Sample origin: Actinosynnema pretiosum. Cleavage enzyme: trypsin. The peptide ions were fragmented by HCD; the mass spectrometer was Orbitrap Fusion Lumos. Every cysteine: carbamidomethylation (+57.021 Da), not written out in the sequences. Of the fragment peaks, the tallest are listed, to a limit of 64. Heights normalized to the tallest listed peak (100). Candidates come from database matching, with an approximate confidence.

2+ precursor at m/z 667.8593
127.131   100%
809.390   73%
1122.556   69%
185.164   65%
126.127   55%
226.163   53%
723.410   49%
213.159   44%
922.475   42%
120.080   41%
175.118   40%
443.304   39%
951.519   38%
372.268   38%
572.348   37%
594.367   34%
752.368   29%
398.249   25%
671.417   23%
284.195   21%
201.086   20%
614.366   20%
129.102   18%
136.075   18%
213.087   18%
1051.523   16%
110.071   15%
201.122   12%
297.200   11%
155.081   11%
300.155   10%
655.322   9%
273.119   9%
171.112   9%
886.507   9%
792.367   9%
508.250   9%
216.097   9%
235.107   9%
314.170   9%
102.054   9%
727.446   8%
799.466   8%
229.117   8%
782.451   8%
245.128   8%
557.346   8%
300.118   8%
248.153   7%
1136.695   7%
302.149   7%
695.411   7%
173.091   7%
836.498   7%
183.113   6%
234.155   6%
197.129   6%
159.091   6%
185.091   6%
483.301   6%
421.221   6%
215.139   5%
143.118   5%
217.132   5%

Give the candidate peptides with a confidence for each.
LVAEIGPFFADR
Conf.: near certain
Not ruled out: -

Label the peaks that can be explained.
102.05 = imm. E, 120.08 = imm. F, 175.12 = y1, 185.16 = a2, 213.16 = b2, 273.12 = y2-NH3, 284.20 = b3, 300.16 = internal VAE, 302.15 = internal GPF, 314.17 = internal AEI, 508.25 = y4, 655.32 = y5, 752.37 = y6, 792.37 = y7-NH3, 809.39 = y7, 922.48 = y8, 1051.52 = y9, 1122.56 = y10